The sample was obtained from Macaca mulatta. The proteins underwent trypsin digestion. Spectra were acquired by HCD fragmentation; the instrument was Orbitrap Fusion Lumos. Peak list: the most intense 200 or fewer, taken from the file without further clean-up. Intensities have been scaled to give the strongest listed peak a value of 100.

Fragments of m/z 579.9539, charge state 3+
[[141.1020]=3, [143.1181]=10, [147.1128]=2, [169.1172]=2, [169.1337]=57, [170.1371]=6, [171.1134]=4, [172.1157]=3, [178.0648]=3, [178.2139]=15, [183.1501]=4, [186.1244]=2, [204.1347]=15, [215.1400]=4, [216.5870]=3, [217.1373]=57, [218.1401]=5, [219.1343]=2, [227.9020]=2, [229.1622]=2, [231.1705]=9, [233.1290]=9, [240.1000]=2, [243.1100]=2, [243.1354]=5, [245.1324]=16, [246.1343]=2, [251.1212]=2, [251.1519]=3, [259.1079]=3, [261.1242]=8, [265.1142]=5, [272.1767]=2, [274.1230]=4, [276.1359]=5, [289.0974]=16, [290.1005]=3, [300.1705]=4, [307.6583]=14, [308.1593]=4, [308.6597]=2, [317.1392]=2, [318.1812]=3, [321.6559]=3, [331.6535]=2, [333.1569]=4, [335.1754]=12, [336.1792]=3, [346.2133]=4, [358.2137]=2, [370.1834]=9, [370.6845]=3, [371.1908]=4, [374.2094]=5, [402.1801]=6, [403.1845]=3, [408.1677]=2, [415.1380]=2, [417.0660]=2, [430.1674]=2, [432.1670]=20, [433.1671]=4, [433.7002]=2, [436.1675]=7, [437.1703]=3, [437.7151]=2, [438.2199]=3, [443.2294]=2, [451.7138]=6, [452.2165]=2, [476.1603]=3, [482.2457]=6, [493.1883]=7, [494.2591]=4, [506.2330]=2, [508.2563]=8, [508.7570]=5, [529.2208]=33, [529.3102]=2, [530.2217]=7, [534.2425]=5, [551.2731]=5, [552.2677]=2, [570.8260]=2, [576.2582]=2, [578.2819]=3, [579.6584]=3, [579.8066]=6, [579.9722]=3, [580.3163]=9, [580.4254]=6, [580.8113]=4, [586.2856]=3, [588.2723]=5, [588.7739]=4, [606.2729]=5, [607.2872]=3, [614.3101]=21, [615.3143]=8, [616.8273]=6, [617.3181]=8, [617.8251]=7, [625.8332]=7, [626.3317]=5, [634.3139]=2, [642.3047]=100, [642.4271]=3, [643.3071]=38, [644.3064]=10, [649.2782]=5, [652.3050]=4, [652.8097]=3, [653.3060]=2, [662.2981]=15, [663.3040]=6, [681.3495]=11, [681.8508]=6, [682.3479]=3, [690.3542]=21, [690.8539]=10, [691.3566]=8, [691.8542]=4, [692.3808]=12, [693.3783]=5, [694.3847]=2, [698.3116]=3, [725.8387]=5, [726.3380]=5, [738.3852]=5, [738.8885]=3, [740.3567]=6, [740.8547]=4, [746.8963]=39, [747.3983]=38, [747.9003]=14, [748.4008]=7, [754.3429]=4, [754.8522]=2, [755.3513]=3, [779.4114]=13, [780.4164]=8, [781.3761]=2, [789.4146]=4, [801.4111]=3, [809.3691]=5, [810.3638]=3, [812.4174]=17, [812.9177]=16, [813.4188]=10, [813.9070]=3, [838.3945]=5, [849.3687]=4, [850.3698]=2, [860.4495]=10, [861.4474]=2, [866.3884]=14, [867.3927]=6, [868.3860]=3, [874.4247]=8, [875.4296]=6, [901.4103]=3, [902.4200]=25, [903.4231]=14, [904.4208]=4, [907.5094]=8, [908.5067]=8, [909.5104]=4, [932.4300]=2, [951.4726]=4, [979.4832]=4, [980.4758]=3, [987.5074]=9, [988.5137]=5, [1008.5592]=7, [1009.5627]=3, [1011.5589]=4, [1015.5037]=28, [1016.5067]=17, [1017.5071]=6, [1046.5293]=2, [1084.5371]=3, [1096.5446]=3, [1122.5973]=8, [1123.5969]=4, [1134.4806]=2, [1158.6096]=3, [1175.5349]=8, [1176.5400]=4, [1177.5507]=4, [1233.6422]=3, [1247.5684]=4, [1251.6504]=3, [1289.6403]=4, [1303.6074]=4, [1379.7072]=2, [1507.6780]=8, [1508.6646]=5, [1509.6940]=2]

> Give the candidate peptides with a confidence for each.
C(+57.02)RDPLPYIC(+57.02)QFGIV
Probability: 99%

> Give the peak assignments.
216.5870 = b3++ | 231.1705 = y2 | 265.1142 = b4++ | 317.1392 = b2 | 318.1812 = internal FGI | 321.6559 = b5++ | 333.1569 = internal QFG | 370.1834 = b6++ | 370.6845 = b6++ 13C | 374.2094 = internal LPY | 402.1801 = internal IC(+57.02)Q | 403.1845 = internal IC(+57.02)Q 13C | 415.1380 = b3-NH3 | 432.1670 = b3 | 433.1671 = b3 13C | 436.1675 = internal C(+57.02)QF | 437.1703 = internal C(+57.02)QF 13C | 451.7138 = b7++ | 452.2165 = b7++ 13C | 493.1883 = internal C(+57.02)QFG | 508.2563 = b8++ | 508.7570 = b8++ 13C | 529.2208 = b4 | 530.2217 = b4 13C | 534.2425 = internal PYIC(+57.02) | 588.2723 = b9++ | 588.7739 = b9++ 13C | 614.3101 = a5 | 615.3143 = a5 13C | 642.3047 = b5 | 643.3071 = b5 13C | 644.3064 = b5 13C2 | 652.3050 = b10++ | 652.8097 = b10++ 13C | 653.3060 = b10++ 13C2 | 662.2981 = internal PYIC(+57.02)Q | 663.3040 = internal PYIC(+57.02)Q 13C | 725.8387 = b11++ | 726.3380 = b11++ 13C | 754.3429 = b12++ | 789.4146 = y13++ | 809.3691 = internal PYIC(+57.02)QF | 874.4247 = a7 | 875.4296 = a7 13C | 902.4200 = b7 | 903.4231 = b7 13C | 904.4208 = b7 13C2 | 987.5074 = a8 | 988.5137 = a8 13C | 1015.5037 = b8 | 1016.5067 = b8 13C | 1017.5071 = b8 13C2 | 1096.5446 = y9 | 1175.5349 = b9 | 1176.5400 = b9 13C | 1177.5507 = b9 13C2 | 1303.6074 = b10 | 1507.6780 = b12

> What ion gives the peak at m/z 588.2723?
The ion b9++ gives the peak at m/z 588.2723; it corresponds to the first 9 residues (CRDPLPYIC), charge 2+.